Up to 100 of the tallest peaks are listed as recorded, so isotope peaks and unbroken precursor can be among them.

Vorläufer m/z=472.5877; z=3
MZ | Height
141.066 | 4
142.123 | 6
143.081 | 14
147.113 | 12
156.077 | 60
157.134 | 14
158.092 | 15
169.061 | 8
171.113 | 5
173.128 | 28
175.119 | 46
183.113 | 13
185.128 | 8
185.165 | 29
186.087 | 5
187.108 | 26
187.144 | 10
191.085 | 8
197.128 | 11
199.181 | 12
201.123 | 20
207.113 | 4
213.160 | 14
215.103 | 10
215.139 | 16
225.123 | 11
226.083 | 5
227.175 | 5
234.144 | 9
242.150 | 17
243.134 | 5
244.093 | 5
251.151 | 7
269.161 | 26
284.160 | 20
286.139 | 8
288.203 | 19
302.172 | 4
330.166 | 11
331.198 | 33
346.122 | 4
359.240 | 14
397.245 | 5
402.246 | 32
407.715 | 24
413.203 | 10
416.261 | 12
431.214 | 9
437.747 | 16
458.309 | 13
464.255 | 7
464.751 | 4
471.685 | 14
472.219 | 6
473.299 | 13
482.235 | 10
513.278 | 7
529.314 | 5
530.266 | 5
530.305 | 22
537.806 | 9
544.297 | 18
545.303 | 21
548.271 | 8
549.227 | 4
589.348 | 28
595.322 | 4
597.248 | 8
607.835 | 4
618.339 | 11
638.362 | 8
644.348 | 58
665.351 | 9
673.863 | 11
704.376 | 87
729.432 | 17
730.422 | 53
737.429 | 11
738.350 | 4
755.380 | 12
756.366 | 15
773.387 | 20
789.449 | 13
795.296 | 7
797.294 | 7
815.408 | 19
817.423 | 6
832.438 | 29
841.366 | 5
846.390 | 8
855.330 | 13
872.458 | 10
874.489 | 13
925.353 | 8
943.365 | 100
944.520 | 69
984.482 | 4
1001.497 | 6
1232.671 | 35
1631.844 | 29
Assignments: [(175.12, "y1 +R"), (288.20, "y2 +L"), (402.25, "y3 +N"), (530.31, "y4 +Q"), (644.35, "y5 +N"), (773.39, "y6 +E"), (872.46, "y7 +V"), (1001.50, "y8 +E"), (215.14, "b2 +IT"), (302.17, "b3 +S"), (544.30, "b5 +LE"), (158.09, "y1-17"), (513.28, "y4-17"), (755.38, "y6-18"), (756.37, "y6-17"), (984.48, "y8-17"), (197.13, "b2-18"), (284.16, "b3-18"), (397.25, "b4-18"), (187.14, "a2"), (330.17, "internal SLE"), (431.21, "internal TSLE")]
Top candidate: ITSLEVENQNLR [near certain, 99%]
PTMs: none | Molecular formula: C59H102N18O22 | Precursor mass error: -0.2 ppm | Matched intensity: 23% | Source protein: Elongation factor 1-delta (Eef1d, P57776) | Precursor neutral mass: 1414.741 Da | Stretches of unproven order: I1-T2

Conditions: The sample was taken from Mus musculus. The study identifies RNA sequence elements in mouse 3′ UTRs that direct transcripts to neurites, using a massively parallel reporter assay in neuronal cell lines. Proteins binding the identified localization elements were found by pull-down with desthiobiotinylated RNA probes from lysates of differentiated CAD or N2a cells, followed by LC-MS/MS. Desthiobiotinylated in vitro transcribed RNA probes on streptavidin beads incubated with differentiated CAD or N2a cell lysate; eluates TCA-precipitated, microwave-assisted trypsin digestion; nanoAcquity UPLC with Q Exactive, HCD; MaxQuant label-free. Proteins were cut into peptides with trypsin. Spectra from Q Exactive HF. Note that fragments of known charge are reported as if singly charged.